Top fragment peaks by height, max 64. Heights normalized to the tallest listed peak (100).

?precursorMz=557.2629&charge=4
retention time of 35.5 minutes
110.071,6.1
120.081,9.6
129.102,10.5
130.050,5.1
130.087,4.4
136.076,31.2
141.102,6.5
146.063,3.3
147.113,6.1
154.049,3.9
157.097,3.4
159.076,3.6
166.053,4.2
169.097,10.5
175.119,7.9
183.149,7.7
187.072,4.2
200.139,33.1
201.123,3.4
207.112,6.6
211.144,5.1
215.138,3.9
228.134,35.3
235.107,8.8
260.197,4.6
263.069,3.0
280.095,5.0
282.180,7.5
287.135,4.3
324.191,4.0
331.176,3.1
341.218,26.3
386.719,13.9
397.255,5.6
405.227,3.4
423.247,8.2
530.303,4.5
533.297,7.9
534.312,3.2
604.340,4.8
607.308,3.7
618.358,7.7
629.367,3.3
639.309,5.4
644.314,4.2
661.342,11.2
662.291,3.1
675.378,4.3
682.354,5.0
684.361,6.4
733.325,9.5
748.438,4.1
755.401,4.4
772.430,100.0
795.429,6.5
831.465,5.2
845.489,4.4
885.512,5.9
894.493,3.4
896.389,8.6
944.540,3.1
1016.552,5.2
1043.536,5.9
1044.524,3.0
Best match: YAAQSGEELSM[Oxidation]TFNFHHLK - 0.90
PTMs: oxidation on M11
Molecular formula: C99H144N26O31S
Monoisotopic mass: 2225.0212 Da
Error: +0.6 ppm
Intensity explained: 21%
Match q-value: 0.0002
Order not shown by the fragments: Y1-A2, A3-L9, S10-M11, T12-F13, N14-F15
Peak identities: 110.071: imm H | 120.081: imm F | 129.102: y1-H2O | 130.087: y1-NH3 | 136.076: imm Y | 147.113: y1 | 207.112: a2 | 235.107: b2 | 260.197: y2 | 397.255: y3 | 534.312: y4 | 607.308: y10-CH4SO 2+ | 639.309: y10 2+ | 795.429: y6 | 1043.536: y8

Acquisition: The sample was digested using trypsin. Precursors were fragmented using HCD; instrument: Q Exactive.